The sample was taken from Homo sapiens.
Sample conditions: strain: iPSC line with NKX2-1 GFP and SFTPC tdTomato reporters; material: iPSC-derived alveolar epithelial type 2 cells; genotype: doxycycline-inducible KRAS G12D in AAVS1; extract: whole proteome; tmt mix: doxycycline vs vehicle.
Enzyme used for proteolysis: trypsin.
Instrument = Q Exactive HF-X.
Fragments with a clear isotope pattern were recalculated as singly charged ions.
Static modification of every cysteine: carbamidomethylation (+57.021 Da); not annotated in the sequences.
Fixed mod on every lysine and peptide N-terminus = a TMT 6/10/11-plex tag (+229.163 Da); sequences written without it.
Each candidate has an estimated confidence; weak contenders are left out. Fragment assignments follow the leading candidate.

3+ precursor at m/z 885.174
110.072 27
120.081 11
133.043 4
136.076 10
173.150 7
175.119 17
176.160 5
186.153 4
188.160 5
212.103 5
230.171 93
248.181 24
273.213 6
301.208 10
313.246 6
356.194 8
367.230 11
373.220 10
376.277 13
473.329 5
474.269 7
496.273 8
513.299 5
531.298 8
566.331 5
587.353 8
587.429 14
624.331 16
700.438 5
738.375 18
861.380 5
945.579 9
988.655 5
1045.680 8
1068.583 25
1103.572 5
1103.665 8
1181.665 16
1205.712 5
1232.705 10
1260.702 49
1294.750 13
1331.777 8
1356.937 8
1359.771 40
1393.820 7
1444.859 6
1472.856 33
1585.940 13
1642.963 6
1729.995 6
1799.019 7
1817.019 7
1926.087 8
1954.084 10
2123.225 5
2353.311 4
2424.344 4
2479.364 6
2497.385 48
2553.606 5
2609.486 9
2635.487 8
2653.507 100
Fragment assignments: imm(H) = 110.072 | y1 = 175.119 | cleaved tag = 230.171 | a1 = 273.213 | b1 = 301.208 | y3-NH3 = 356.194 | y3 = 373.220 | y4 = 474.269 | b3 = 531.298 | b6++ = 566.331 | y5 = 587.353 | y6 = 700.438 | b5 = 945.579 | y10 = 1068.583 | y11 = 1181.665 | a7 = 1232.705 | b7 = 1260.702 | y12 = 1294.750 | a8 = 1331.777 | b8 = 1359.771 | y13 = 1393.820 | a9 = 1444.859 | b9 = 1472.856 | b10 = 1585.940 | b11 = 1642.963 | b12 = 1729.995 | b13-H2O = 1799.019 | b13 = 1817.019 | a14 = 1926.087 | b14 = 1954.084 | y17 = 2123.225 | y19 = 2353.311 | p = 2653.507
Candidate sequences:
1. ATEGKWEVLIGSSHILTPTR [0.99]
Modifications: only the fixed ones
Monoisotopic mass: 2652.5005 Da
Intensity explained: 66%
Bond coverage: 16 of 19
Organism: Homo sapiens
Neutral mass: 2652.500 Da
Order not fixed by the main ion series: T2-E3, G4-K5, P18-T19